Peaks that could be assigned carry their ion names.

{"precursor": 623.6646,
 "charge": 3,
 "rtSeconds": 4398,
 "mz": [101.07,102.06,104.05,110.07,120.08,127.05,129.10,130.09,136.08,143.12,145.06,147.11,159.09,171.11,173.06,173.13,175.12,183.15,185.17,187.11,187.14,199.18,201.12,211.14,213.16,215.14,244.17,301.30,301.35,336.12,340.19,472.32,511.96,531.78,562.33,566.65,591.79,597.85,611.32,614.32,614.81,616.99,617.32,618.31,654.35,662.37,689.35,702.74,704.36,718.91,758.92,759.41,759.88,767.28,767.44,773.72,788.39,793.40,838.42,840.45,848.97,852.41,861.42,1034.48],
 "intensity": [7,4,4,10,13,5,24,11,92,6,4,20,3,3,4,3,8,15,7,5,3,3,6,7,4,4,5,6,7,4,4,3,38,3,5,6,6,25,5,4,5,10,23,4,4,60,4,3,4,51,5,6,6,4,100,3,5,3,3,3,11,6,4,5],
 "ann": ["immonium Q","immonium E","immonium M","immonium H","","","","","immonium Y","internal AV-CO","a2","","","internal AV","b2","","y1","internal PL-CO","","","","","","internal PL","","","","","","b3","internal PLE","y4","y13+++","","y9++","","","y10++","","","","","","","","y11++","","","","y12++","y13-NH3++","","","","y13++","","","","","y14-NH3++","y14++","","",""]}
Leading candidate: GDYPLEAVRMQHLIAR
Confidence: 0.99
Lower-ranked matches: n/a
Modifications: none | Molecular formula: C82H133N25O23S | Backbone bonds with an ion: 8 of 15 | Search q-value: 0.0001 | Precursor neutral mass: 1867.972 Da

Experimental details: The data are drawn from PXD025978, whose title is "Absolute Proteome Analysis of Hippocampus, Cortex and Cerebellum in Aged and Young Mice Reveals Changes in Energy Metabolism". The sample is from Mus musculus. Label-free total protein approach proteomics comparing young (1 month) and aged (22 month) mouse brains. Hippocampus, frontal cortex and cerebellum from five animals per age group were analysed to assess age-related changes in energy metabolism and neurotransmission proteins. Recorded for this sample: strain: C57BL/10J; extract: SDS lysate, MED FASP LysC and trypsin digest. Proteolytic enzyme: trypsin. How were the spectra acquired? On Q Exactive HF, using HCD.